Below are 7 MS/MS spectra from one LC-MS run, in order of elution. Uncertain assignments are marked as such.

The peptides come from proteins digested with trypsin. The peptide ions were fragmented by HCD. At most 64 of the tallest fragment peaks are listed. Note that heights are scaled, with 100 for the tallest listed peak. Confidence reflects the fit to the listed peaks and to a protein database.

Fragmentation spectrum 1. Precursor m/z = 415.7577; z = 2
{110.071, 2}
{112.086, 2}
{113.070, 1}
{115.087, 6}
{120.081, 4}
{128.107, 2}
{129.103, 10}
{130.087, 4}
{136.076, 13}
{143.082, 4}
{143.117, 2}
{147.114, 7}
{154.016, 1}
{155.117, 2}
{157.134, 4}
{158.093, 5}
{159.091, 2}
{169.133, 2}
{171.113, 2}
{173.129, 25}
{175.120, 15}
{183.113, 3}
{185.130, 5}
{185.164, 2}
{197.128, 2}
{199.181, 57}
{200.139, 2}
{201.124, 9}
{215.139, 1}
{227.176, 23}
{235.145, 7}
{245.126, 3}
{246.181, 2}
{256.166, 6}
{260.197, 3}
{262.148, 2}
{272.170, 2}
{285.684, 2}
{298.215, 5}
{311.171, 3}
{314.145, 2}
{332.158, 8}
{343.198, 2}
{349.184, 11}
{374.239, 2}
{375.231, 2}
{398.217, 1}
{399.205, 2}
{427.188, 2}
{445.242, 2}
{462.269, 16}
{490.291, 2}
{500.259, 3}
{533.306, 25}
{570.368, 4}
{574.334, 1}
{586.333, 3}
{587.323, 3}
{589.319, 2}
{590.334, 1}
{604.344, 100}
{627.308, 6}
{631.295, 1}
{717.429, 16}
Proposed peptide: LLAAISSR
P(correct): 0.99
Backbone bonds with an ion: 7 of 7; Precursor neutral mass: 829.501 Da
Fragment assignments: 175.12 is y1 +R; 262.15 is y2 +S; 349.18 is y3 +S; 462.27 is y4 +I; 533.31 is y5 +A; 604.34 is y6 +A; 717.43 is y7 +L; 227.18 is b2 +LL; 298.22 is b3 +A; 158.09 is y1-NH3; 245.13 is y2-NH3; 332.16 is y3-NH3; 445.24 is y4-NH3; 586.33 is y6-H2O; 199.18 is a2; 115.09 is internal-AA-CO; 143.08 is internal-AA; 157.13 is internal-LA-CO; 173.13 is internal-IS-CO; 183.11 is internal-IS-H2O; 185.13 is internal-LA; 201.12 is internal-IS; 256.17 is internal-LAA; 343.20 is internal-AAIS; 112.09 is immonium R-NH3

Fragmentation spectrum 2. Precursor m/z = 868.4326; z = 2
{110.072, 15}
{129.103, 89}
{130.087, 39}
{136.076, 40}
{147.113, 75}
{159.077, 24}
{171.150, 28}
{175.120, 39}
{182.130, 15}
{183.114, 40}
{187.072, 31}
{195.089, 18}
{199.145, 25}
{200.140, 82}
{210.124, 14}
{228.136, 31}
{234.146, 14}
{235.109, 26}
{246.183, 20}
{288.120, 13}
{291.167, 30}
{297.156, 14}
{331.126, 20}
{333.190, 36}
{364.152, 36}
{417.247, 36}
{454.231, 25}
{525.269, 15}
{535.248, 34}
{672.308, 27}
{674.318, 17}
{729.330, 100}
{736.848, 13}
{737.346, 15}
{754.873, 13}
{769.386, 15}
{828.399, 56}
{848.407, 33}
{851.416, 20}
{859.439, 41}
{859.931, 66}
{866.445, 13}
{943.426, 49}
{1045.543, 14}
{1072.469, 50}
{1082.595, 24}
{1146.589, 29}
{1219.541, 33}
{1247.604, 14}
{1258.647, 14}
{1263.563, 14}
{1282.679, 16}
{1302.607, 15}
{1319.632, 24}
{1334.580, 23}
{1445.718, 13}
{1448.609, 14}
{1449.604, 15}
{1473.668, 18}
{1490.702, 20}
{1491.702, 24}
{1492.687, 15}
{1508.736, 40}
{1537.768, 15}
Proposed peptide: QVSYNVIRDEN[Deamidated]GNVK
P(correct): 0.85
Backbone bonds with an ion: 6 of 14; Precursor neutral mass: 1734.851 Da
Fragment assignments: 147.11 is y1 +K; 246.18 is y2 +V; 417.25 is y4 +GN; 1045.54 is y9; 1258.65 is y11 +NV; 1508.74 is y13 +SY; 754.87 is y13 2+; 228.14 is b2 +QV; 1319.63 is b11; 1490.70 is b13 +GN; 129.10 is y1-H2O; 130.09 is y1-NH3; 1491.70 is y13-NH3; 210.12 is b2-H2O; 297.16 is b3-H2O; 674.32 is b6-NH3; 1302.61 is b11-NH3; 1473.67 is b13-NH3; 736.85 is b13-H2O 2+; 737.35 is b13-NH3 2+; 200.14 is a2; 859.44 is parent-H2O 2+; 859.93 is parent-NH3 2+; 136.08 is immonium Y

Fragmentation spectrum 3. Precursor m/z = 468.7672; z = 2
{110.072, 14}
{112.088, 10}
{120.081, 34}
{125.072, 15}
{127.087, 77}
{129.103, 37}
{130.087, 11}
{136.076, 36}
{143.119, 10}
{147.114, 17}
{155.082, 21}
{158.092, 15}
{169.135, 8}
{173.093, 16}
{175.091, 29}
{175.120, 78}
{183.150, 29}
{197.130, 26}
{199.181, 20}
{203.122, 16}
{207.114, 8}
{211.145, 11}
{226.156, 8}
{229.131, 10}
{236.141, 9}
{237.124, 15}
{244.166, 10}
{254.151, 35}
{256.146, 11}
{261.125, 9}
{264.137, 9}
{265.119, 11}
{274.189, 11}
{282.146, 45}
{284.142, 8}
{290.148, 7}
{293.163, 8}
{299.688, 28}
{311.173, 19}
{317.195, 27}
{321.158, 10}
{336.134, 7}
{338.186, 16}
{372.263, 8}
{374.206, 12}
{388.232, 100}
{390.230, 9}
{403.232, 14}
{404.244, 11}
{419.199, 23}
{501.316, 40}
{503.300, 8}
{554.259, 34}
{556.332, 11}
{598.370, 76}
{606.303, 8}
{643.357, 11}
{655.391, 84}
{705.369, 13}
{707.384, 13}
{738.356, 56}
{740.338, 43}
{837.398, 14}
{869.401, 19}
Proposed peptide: GE[Dehydrated]LGPIAAAR
P(correct): 0.85
Backbone bonds with an ion: 6 of 9; Precursor neutral mass: 935.520 Da
Fragment assignments: 175.12 is y1 +R; 317.20 is y3 +AA; 388.23 is y4 +A; 501.32 is y5 +I; 598.37 is y6 +P; 299.69 is y6 2+; 655.39 is y7 +G; 282.15 is b3 +GE[Dehydrated]L; 158.09 is y1-NH3; 229.13 is y2-NH3; 264.14 is b3-H2O; 321.16 is b4-H2O; 254.15 is a3; 112.09 is immonium R-NH3

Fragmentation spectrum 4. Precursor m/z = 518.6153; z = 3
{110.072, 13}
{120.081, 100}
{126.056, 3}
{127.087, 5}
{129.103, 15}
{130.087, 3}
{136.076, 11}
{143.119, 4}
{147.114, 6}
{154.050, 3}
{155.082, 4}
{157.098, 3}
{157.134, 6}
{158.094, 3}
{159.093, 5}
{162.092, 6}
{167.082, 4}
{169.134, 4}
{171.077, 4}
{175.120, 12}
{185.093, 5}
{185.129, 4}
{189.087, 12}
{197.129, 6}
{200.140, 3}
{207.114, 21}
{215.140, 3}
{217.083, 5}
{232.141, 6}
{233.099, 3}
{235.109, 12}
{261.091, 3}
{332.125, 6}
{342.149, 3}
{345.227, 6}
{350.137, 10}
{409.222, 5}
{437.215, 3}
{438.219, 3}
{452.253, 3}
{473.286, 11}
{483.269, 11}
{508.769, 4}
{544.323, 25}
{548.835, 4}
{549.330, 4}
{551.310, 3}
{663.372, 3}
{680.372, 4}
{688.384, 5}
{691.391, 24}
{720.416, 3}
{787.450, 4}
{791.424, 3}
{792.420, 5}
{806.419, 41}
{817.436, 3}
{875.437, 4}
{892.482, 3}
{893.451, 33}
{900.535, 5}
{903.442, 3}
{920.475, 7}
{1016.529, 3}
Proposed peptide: SEGPSPVIVHVTGFK
P(correct): 0.95
Backbone bonds with an ion: 7 of 14; Precursor neutral mass: 1552.824 Da
Fragment assignments: 147.11 is y1 +K; 452.25 is y4 +TGF; 688.38 is y6 +HV; 787.45 is y7 +V; 900.54 is y8 +I; 548.84 is y10 2+ +PV; 217.08 is b2 +SE; 129.10 is y1-H2O; 130.09 is y1-NH3; 189.09 is a2; 110.07 is immonium H; 120.08 is immonium F

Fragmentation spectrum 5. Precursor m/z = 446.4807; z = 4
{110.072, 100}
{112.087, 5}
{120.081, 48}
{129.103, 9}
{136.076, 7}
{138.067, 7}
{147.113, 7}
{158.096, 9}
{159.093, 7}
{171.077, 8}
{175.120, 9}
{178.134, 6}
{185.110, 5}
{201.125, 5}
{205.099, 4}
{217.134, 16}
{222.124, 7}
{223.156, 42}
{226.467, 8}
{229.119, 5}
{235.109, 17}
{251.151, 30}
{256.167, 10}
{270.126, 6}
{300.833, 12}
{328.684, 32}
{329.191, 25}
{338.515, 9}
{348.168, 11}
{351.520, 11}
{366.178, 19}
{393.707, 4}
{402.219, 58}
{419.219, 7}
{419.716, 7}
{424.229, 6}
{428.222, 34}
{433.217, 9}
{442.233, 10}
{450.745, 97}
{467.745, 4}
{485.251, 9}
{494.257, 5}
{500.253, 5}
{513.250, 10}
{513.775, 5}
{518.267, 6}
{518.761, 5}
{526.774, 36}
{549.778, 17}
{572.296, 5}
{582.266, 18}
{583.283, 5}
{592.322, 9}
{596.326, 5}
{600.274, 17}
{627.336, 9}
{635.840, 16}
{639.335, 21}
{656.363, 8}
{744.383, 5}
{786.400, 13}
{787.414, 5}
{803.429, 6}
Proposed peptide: HIDFSLT[Dehydrated]SPFGGGRPGR
P(correct): 0.50
Could also be: HIDFSLTS[Dehydrated]PFGGGRPGR (0.35)
Positional isomers that this scan does not fully resolve.
Precursor neutral mass: 1781.894 Da
Fragment assignments for the first candidate: 175.12 is y1 +R; 329.19 is y3 +PG; 656.36 is y7; 328.68 is y7 2+; 803.43 is y8 +F; 402.22 is y8 2+; 450.75 is y9 2+ +P; 300.83 is y9 3+; 494.26 is y10 2+ +S; 592.32 is y12 2+ +LT[Dehydrated]; 635.84 is y13 2+ +S; 424.23 is y13 3+; 251.15 is b2 +HI; 366.18 is b3 +D; 513.25 is b4 +F; 600.27 is b5 +S; 639.34 is y7-NH3; 786.40 is y8-NH3; 393.71 is y8-NH3 2+; 485.25 is y10-H2O 2+; 526.77 is y11-H2O 2+; 348.17 is b3-H2O; 582.27 is b5-H2O; 433.22 is b8-H2O 2+; 223.16 is a2; 171.08 is internal-T[Dehydrated]S; 201.13 is internal-SL; 205.10 is internal-FG; 229.12 is internal-ID; 235.11 is internal-FS; 572.30 is internal-PFGGGR; 110.07 is immonium H; 112.09 is immonium R-NH3; 120.08 is immonium F

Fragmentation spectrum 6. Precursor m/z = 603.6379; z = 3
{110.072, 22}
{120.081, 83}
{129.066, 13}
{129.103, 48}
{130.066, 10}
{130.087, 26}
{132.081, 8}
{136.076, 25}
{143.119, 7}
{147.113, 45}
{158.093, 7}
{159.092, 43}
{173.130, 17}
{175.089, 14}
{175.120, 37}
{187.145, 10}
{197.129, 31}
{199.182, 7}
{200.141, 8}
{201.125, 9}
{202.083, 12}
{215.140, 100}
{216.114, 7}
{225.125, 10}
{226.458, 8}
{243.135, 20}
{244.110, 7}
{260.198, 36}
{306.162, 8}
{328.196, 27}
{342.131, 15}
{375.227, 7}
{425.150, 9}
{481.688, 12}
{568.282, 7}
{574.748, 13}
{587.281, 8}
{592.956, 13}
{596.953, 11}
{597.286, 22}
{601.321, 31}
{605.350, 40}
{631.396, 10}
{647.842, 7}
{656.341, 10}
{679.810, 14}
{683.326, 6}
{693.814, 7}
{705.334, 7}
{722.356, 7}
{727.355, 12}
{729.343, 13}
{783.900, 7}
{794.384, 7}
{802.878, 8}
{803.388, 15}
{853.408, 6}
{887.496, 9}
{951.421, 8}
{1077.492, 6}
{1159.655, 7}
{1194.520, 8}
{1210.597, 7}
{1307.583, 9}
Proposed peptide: EILGWSATTNLPEDLK with a sodium ion in place of a proton (+21.982 Da); the site is not settled
P(correct): 0.40
Precursor neutral mass: 1807.892 Da
Fragment assignments: 147.11 is y1 +K; 260.20 is y2 +L; 375.23 is y3 +D; 1210.60 is y11; 727.36 is y13 2+ +GW; 783.90 is y14 2+ +L; 243.14 is b2 +EI; 129.10 is y1-H2O; 130.09 is y1-NH3; 597.29 is y11-NH3 2+; 225.13 is b2-H2O; 215.14 is a2; 159.09 is immonium W

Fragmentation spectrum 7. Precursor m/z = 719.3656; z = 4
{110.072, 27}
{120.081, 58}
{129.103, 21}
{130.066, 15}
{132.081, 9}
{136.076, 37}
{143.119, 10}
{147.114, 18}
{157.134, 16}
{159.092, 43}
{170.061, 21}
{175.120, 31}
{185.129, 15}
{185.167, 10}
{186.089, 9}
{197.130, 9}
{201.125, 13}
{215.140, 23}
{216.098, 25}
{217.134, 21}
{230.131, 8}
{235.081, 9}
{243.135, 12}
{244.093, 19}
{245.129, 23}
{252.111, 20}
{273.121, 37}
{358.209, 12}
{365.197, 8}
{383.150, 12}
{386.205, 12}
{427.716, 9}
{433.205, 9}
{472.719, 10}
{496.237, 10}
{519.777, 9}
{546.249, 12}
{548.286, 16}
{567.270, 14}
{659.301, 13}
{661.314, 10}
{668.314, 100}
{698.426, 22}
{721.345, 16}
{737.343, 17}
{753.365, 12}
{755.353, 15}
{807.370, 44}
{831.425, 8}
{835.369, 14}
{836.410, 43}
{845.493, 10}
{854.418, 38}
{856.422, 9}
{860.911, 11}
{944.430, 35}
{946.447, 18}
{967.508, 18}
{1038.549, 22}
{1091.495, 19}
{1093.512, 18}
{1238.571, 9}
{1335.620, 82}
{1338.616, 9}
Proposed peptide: MNHLATSVIALSQGIPFFHSGDEMLR selected as M+3
P(correct): 0.99
Backbone bonds with an ion: 17 of 25; Precursor neutral mass: 2873.433 Da (M+3 peak)
Fragment assignments: 175.12 is y1 +R; 548.29 is y4 +EML; 807.37 is y7 +SGD; 944.43 is y8 +H; 472.72 is y8 2+; 1091.50 is y9 +F; 546.25 is y9 2+; 1238.57 is y10 +F; 1335.62 is y11 +P; 753.37 is y13 2+ +GI; 860.91 is y15 2+ +SQ; 383.15 is b3 +MNH; 496.24 is b4 +L; 567.27 is b5 +A; 668.31 is b6 +T; 755.35 is b7 +S; 854.42 is b8 +V; 427.72 is b8 2+; 967.51 is b9 +I; 1038.55 is b10 +A; 519.78 is b10 2+; 659.30 is y11-H2O 2+; 737.34 is b7-H2O; 836.41 is b8-H2O; 157.13 is internal-LA-CO; 185.13 is internal-LA; 186.09 is internal-QG; 201.13 is internal-LS; 216.10 is internal-SQ; 217.13 is internal-PF-CO; 245.13 is internal-PF; 252.11 is internal-NH; 273.12 is internal-SQG; 365.20 is internal-NHL; 386.21 is internal-LSQG; 110.07 is immonium H; 120.08 is immonium F